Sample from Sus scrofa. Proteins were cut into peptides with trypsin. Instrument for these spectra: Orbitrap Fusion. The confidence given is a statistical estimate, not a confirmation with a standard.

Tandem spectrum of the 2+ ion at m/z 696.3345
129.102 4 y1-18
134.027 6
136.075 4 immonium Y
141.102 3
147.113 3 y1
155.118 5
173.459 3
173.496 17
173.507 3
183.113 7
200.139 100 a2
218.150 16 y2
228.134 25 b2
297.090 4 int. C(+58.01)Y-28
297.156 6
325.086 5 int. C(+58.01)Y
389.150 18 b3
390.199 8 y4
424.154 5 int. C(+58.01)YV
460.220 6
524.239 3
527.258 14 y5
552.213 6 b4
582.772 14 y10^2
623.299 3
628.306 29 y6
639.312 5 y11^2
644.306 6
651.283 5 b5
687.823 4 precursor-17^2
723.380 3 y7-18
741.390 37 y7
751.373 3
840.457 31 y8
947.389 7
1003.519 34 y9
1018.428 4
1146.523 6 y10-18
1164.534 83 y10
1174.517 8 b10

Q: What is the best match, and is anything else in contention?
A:
#1 NIC(+58.01)YVITHGDAK [0.99]

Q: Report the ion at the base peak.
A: m/z 200.139 corresponds to a2, i.e. the first 2 residues (NI), charge 1+, minus CO.

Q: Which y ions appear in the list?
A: y1, y2, y4, y5, y6, y7, y8, y9, y10 and y11.